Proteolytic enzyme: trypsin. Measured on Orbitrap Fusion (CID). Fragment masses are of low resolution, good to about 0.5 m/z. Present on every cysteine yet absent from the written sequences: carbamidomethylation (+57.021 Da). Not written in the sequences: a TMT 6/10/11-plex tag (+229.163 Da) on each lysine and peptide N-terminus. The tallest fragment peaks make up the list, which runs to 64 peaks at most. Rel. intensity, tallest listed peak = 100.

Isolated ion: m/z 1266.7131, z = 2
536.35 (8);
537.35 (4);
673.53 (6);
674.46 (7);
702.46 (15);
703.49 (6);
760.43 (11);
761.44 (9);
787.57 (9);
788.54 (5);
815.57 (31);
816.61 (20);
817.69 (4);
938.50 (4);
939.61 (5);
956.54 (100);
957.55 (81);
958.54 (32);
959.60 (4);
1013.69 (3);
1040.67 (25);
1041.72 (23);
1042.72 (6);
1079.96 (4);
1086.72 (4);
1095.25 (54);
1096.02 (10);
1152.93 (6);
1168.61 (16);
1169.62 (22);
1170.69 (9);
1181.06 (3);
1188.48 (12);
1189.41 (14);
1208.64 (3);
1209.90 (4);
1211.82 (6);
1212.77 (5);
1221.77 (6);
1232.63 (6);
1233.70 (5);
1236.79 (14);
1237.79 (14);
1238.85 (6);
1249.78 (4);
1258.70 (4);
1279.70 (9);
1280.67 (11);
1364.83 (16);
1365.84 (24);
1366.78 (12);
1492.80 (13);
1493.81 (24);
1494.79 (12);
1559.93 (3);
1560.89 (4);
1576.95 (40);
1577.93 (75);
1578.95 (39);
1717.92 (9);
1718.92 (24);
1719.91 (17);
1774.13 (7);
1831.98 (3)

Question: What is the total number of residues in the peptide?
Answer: Residues: 16.

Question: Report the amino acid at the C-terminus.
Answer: K (lysine).

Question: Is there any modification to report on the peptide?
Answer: Nope.

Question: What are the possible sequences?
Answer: {"DKLPQPVQPDPVSHCK": 0.99}

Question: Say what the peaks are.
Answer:
536.35 → y2
537.35 → y2 M+1
673.53 → y3
674.46 → a2
702.46 → b2
703.49 → b2 M+1
760.43 → y4
787.57 → a3
815.57 → b3
816.61 → b3 M+1
938.50 → y6-H2O
939.61 → y6-NH3
956.54 → y6
1040.67 → b5
1168.61 → y8
1208.64 → a7
1236.79 → b7
1237.79 → b7 M+1
1279.70 → y9-NH3
1364.83 → b8
1492.80 → y11
1559.93 → b10-NH3
1560.89 → b10-NH3 M+1
1576.95 → b10
1717.92 → y13